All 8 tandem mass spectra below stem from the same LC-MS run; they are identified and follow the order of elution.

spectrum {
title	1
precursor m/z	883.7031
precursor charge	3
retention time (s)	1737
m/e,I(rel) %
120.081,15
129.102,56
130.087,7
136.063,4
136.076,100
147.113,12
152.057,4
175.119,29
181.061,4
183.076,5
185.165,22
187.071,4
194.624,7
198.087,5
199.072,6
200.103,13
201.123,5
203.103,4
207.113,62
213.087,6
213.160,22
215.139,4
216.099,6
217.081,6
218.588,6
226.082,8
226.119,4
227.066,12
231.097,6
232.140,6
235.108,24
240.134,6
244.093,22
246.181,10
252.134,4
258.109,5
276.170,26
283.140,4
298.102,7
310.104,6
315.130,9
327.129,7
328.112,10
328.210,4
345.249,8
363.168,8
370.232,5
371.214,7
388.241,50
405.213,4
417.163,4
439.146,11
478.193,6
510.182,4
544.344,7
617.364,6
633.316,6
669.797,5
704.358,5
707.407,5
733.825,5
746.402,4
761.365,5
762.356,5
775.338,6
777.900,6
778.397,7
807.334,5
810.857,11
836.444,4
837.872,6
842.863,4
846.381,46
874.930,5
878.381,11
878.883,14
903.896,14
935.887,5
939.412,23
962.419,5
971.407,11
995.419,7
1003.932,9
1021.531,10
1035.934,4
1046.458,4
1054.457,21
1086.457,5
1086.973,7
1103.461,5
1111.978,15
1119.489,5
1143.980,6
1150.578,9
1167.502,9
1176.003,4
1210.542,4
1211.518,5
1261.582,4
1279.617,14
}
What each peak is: 175.119 y1 +R, 388.241 y3 +GR, 194.624 y3 2+, 252.134 y4 2+ +D, 669.797 y11 2+, 733.825 y12 2+ +Q, 842.863 y14 2+ +AM[+15.9949], 878.381 y15 2+ +A, 935.887 y16 2+ +D, 971.407 y17 2+ +A, 1035.934 y18 2+ +E, 1086.457 y19 2+ +T, 1143.980 y20 2+ +D, 235.108 b2 +YA, 363.168 b3 +Q, 478.193 b4 +D, 370.232 y3-H2O, 371.214 y3-NH3, 633.316 y5-NH3, 761.365 y6-H2O, 762.356 y6-NH3, 1119.489 y9-NH3, 810.857 y14-CH4SO 2+, 846.381 y15-CH4SO 2+, 903.896 y16-CH4SO 2+, 939.412 y17-CH4SO 2+, 1003.932 y18-CH4SO 2+, 1054.457 y19-CH4SO 2+, 1111.978 y20-CH4SO 2+, 207.113 a2, 258.109 int(ADA), 315.130 int(AQD), 417.163 int(DTEA), 120.081 imm(F), 136.076 imm(Y), 878.883 y15 2+ M+1
Match: YAQDTEADAAM[+15.9949]QAMNNEEFDGRR
Confidence: 98%
Modifications: oxidation on M11
Precursor mass error: +0.3 ppm
Residues the ladder does not order: Y1-A2, A10-M11, A13-F19, G21-R22

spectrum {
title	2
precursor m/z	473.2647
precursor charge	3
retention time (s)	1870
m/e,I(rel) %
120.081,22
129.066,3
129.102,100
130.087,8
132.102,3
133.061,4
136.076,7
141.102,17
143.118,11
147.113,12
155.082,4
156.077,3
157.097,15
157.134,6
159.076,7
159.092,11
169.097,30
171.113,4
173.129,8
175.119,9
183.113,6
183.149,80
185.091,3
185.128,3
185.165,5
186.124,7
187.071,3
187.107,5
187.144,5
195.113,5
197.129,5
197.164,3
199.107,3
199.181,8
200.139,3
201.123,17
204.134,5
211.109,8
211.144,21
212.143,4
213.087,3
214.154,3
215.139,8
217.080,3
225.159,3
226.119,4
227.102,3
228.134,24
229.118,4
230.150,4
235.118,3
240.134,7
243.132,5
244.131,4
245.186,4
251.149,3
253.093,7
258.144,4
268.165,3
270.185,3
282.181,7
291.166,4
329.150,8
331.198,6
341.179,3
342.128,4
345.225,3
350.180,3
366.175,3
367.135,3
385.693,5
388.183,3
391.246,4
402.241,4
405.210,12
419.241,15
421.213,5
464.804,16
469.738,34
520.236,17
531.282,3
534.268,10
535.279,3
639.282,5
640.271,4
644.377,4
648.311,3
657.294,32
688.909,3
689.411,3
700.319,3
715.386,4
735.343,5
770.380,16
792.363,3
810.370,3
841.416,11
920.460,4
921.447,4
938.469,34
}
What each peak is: 147.113 y1 +K, 204.134 y2 +G, 291.166 y3 +S, 405.210 y4 +N, 520.236 y5 +D, 657.294 y6 +H, 329.150 y6 2+, 770.380 y7 +I, 385.693 y7 2+, 841.416 y8 +A, 421.213 y8 2+, 938.469 y9 +P, 469.738 y9 2+, 157.097 b2 +GV, 270.185 b3 +I, 130.087 y1-NH3, 186.124 y2-H2O, 187.107 y2-NH3, 388.183 y4-NH3, 639.282 y6-H2O, 640.271 y6-NH3, 920.460 y9-H2O, 921.447 y9-NH3, 129.102 a2, 282.181 int(IPA), 366.175 int(IHD), 367.135 int(HDN), 419.241 int(PAIH), 534.268 int(PAIHD), 648.311 int(PAIHDN)
Match: GVIPIPAIHDNSGK
Confidence: 99%
Modifications: none
Precursor mass error: -0.2 ppm
From protein: Pyruvate carboxylase (AA0117_g6085, A0A177DP67)
Residues: 536-549
Residues the ladder does not order: G1-V2, P4-I5

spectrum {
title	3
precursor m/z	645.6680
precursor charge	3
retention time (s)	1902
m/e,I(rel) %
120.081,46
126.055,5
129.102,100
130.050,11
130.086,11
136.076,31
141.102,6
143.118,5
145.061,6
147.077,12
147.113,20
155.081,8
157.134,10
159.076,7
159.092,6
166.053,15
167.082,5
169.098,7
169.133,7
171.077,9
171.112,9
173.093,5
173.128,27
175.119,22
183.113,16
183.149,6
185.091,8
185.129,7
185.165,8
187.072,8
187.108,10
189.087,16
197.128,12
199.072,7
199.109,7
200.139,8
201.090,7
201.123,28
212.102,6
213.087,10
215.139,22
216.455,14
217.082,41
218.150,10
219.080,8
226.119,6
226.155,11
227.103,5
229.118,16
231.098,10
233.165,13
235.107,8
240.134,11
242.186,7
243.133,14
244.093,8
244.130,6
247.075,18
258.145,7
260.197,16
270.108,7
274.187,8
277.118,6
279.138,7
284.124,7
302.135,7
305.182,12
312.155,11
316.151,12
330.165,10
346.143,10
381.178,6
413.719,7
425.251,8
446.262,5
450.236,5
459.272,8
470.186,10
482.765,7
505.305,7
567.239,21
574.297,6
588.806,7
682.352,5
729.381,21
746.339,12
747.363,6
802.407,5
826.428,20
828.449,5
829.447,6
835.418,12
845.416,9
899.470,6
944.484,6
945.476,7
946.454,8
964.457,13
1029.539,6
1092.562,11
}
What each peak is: 147.113 y1 +K, 218.150 y2 +A, 305.182 y3 +S, 505.305 y5 +SL, 835.418 y8 +SQD, 964.457 y9 +E, 1092.562 y10 +K, 682.352 y13 2+ +ASL, 201.123 b2 +IS, 330.165 b3 +E, 129.102 y1-H2O, 130.086 y1-NH3, 200.139 y2-H2O, 946.454 y9-H2O, 183.113 b2-H2O, 312.155 b3-H2O, 173.128 a2
Match: ISELEASLKESQDSLSAK
Confidence: 99%
Modifications: none
Precursor mass error: -1.2 ppm
From protein: Uncharacterized protein (AA0117_g12468, A0A4V1WPX3)
Residues: 598-615
Residues the ladder does not order: I1-S2, L4-E5, A6-L8, S11-D13, S14-L15

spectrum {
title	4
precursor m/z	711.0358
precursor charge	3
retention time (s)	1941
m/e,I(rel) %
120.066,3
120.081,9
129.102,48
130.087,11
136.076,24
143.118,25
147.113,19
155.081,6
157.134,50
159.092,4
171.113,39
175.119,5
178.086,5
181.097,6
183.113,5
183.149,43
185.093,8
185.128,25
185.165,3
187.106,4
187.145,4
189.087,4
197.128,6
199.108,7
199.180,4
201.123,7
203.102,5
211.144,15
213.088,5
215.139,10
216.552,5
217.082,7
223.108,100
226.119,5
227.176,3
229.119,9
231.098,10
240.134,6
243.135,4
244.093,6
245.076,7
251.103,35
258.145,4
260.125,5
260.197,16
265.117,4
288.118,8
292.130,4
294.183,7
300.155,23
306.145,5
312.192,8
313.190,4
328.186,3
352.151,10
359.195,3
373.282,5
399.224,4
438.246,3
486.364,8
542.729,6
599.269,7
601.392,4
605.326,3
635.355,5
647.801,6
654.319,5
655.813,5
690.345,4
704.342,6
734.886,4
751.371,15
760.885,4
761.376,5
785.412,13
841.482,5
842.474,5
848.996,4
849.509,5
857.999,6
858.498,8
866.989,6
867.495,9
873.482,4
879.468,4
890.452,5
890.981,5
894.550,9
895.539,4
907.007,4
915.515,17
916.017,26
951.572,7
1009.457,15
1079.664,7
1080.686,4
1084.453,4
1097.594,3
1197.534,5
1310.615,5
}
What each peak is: 147.113 y1 +K, 260.197 y2 +I, 373.282 y3 +L, 187.145 y3 2+, 486.364 y4 +L, 601.392 y5 +D, 894.550 y8 +GHV, 734.886 y13 2+, 785.412 y14 2+ +T, 251.103 b2 +SY, 352.151 b3 +T, 129.102 y1-H2O, 130.087 y1-NH3, 223.108 a2, 294.183 int(TPI-H2O), 312.192 int(TPI), 328.186 int(VDL), 399.224 int(PITS), 136.076 imm(Y)
Match: SYTPITSDEDKGHVDLLIK
Confidence: 99%
Modifications: none
Precursor mass error: +0.5 ppm
Residues the ladder does not order: S1-Y2, P4-I5, S7-K11, G12-V14

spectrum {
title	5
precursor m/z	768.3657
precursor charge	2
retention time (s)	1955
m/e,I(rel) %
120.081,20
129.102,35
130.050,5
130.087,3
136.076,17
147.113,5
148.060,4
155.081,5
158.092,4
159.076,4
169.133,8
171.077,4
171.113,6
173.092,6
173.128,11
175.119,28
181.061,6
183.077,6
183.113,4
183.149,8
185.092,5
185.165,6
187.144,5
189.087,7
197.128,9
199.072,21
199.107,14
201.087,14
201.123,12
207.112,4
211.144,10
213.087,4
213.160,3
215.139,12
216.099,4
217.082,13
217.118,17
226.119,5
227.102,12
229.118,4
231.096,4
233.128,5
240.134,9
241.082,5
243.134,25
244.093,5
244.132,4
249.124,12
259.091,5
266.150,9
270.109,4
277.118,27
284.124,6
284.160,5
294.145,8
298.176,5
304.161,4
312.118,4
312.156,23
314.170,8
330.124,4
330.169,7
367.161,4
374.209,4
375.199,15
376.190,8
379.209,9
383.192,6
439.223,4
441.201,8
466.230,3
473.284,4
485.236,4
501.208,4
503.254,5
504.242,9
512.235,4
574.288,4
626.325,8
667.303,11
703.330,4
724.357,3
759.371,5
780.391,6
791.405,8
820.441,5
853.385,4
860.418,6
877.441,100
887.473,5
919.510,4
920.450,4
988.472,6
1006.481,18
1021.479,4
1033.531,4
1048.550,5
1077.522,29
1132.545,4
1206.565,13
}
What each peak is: 175.119 y1 +R, 304.161 y2 +E, 375.199 y3 +A, 504.242 y4 +E, 667.303 y5 +Y, 780.391 y6 +L, 877.441 y7 +P, 439.223 y7 2+, 1006.481 y8 +E, 1077.522 y9 +A, 1206.565 y10 +E, 217.082 b2 +ES, 330.169 b3 +L, 158.092 y1-NH3, 860.418 y7-NH3, 988.472 y8-H2O, 199.072 b2-H2O, 312.156 b3-H2O, 441.201 b4-H2O, 512.235 b5-H2O, 189.087 a2, 314.170 int(LEA), 374.209 int(PLY), 503.254 int(EPLY), 574.288 int(PLYEA), 703.330 int(PLYEAE), 136.076 imm(Y)
Match: ESLEAEPLYEAER
Confidence: 99%
Modifications: none
Precursor mass error: +1.1 ppm
From protein: DUF590-domain-containing protein (AA0117_g668, A0A177DXR5)
Residues: 135-147
Residues the ladder does not order: E1-S2

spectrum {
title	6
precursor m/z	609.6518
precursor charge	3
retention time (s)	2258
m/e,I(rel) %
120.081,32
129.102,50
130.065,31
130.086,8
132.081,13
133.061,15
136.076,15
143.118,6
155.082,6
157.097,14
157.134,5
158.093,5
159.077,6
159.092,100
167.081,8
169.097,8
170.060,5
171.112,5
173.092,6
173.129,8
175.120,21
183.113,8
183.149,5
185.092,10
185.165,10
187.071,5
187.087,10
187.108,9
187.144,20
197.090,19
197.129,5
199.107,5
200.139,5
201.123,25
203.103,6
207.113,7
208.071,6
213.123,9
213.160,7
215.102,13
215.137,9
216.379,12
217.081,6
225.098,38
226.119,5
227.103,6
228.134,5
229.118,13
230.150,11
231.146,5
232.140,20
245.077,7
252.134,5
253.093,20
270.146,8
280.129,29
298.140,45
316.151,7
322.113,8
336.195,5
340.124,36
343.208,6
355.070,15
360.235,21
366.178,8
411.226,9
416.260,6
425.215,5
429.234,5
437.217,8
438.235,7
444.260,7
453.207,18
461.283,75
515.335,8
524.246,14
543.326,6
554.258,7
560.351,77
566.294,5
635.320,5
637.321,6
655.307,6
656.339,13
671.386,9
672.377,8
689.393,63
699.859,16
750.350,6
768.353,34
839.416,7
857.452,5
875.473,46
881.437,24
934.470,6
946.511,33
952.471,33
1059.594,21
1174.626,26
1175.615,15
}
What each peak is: 175.120 y1 +R, 232.140 y2 +G, 360.235 y3 +K, 461.283 y4 +T, 231.146 y4 2+, 560.351 y5 +V, 689.393 y6 +E, 875.473 y7 +W, 438.235 y7 2+, 946.511 y8 +A, 1059.594 y9 +L, 1174.626 y10 +D, 656.339 y11 2+ +H, 699.859 y12 2+ +S, 857.452 y15 2+ +TTI, 215.102 b2 +[+42.0106]-AT, 316.151 b3 +T, 429.234 b4 +I, 768.353 b7 +SHD, 881.437 b8 +L, 952.471 b9 +A, 158.093 y1-NH3, 343.208 y3-NH3, 444.260 y4-NH3, 543.326 y5-NH3, 671.386 y6-H2O, 336.195 y6-H2O 2+, 197.090 b2-H2O, 298.140 b3-H2O, 411.226 b4-H2O, 635.320 b6-H2O, 934.470 b9-H2O, 187.108 a2, 173.129 int(IS-CO), 183.113 int(IS-H2O), 185.092 int(TT-H2O), 187.144 int(TI-CO), 197.129 int(TI-H2O), 201.123 int(IS), 203.103 int(TT), 215.137 int(TI), 225.098 int(SH), 229.118 int(DL), 230.150 int(TK), 253.093 int(HD), 322.113 int(SHD-H2O), 340.124 int(SHD), 366.178 int(HDL), 437.217 int(HDLA), 453.207 int(ISHD), 159.092 imm(W)
Match: [+42.0106]-ATTISHDLAWEVTKGR
Confidence: 99%
Modifications: acetylation on the N-terminus
Precursor mass error: +0.7 ppm
From protein: Ribosomal protein L28e (AA0117_g4169, A0A177DIL3)
Residues: 2-17
Residues the ladder does not order: none

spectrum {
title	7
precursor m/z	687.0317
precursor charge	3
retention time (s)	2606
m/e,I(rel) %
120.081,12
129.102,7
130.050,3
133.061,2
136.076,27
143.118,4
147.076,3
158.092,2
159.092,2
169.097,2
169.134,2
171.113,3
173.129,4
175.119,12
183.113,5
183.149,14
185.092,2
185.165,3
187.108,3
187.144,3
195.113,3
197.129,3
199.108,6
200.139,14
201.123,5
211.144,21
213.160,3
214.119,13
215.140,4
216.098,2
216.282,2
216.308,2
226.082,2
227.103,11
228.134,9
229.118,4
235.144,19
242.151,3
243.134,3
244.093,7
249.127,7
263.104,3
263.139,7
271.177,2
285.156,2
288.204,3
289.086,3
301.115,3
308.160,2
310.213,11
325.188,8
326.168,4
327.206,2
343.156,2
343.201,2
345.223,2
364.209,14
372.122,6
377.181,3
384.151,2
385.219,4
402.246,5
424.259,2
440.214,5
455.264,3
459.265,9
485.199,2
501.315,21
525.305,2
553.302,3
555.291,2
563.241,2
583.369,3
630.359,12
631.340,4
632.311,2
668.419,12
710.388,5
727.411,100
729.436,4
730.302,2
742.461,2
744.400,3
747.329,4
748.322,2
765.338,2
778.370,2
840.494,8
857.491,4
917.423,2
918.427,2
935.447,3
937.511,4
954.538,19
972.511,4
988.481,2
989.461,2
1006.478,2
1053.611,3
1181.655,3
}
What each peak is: 175.119 y1 +R, 288.204 y2 +L, 402.246 y3 +N, 501.315 y4 +V, 630.359 y5 +E, 727.411 y6 +P, 364.209 y6 2+, 840.494 y7 +L, 954.538 y8 +N, 1053.611 y9 +V, 1181.655 y11 +GA, 263.139 b2 +YV, 377.181 b3 +N, 563.241 b5 +EG, 765.338 b7 +TT, 935.447 b9 +LG, 1006.478 b10 +A, 158.092 y1-NH3, 271.177 y2-NH3, 385.219 y3-NH3, 710.388 y6-NH3, 937.511 y8-NH3, 747.329 b7-H2O, 748.322 b7-NH3, 918.427 b9-NH3, 988.481 b10-H2O, 989.461 b10-NH3, 235.144 a2, 143.118 int(LG-CO), 171.113 int(LG), 183.149 int(LP-CO), 187.144 int(TL-CO), 197.129 int(TL-H2O), 199.108 int(PE-CO), 200.139 int(NL-CO), 201.123 int(EV-CO), 211.144 int(LP), 214.119 int(VN), 215.140 int(TL), 216.098 int(NE-CO), 226.082 int(NE-H2O), 227.103 int(PE), 228.134 int(NL), 229.118 int(EV), 242.151 int(LGA), 244.093 int(NE), 285.156 int(AVN), 301.115 int(NEG), 325.188 int(NLP), 343.201 int(TLGA), 424.259 int(VNLP), 440.214 int(PEVN), 553.302 int(PEVNL), 136.076 imm(Y)
Match: YVNEGTTLGAVNLPEVNLR
Confidence: 99%
Modifications: none
Precursor mass error: -0.6 ppm
From protein: 2-oxoglutarate reductase (AA0117_g3989, A0A177DL90)
Residues: 384-402
Residues the ladder does not order: Y1-V2, E4-G5

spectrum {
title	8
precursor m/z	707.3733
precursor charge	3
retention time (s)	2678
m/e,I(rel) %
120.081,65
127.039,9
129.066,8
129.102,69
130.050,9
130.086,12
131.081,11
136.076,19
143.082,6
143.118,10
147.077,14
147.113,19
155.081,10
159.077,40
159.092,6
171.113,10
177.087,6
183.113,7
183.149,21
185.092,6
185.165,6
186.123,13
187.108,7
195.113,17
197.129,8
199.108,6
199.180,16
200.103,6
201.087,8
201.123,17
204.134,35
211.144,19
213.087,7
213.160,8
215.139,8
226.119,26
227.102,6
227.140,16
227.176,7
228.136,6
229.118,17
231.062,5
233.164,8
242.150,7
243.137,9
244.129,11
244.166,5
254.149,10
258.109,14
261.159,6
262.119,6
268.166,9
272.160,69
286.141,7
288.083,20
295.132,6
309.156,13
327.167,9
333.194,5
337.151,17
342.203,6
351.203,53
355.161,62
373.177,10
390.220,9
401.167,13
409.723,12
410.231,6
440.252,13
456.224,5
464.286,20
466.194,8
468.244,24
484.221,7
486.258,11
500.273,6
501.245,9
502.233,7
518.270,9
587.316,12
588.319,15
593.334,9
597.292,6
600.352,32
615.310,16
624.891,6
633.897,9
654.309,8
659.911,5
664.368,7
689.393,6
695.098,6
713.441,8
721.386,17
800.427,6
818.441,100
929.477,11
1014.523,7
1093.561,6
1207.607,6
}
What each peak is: 147.113 y1 +K, 204.134 y2 +G, 351.203 y3 +F, 464.286 y4 +I, 593.334 y5 +E, 664.368 y6 +A, 721.386 y7 +G, 818.441 y8 +P, 409.723 y8 2+, 1093.561 y10 +FQ, 1207.607 y11 +N, 159.077 b2 +TG, 272.160 b3 +L, 500.273 b5 +LD, 129.102 y1-H2O, 130.086 y1-NH3, 186.123 y2-H2O, 187.108 y2-NH3, 333.194 y3-H2O, 800.427 y8-H2O, 929.477 y9-NH3, 254.149 b3-H2O, 597.292 b6-H2O, 654.309 b7-H2O, 131.081 a2, 244.166 a3, 226.119 int(PGA), 258.109 int(GAE), 286.141 int(DGI), 288.083 int(DDG), 342.203 int(LLD), 355.161 int(PGAE), 401.167 int(LDDG), 468.244 int(PGAEI), 518.270 int(KNFQ), 615.310 int(PGAEIF), 120.081 imm(F)
Match: TGLLDDGIKNFQPGAEIFGK
Confidence: 99%
Modifications: none
Precursor mass error: +1.5 ppm
From protein: CENP-V/GFA domain-containing protein (AA0117_g12246, A0A177DCA8)
Residues: 102-121
Residues the ladder does not order: T1-G2, L4-D5, D6-K9, F11-Q12

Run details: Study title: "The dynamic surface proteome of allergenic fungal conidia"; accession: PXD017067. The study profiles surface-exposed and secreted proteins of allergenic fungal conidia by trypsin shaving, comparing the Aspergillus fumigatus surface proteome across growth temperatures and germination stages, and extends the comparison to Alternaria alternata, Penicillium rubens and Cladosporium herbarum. Enzyme: trypsin. Spectra from Q Exactive.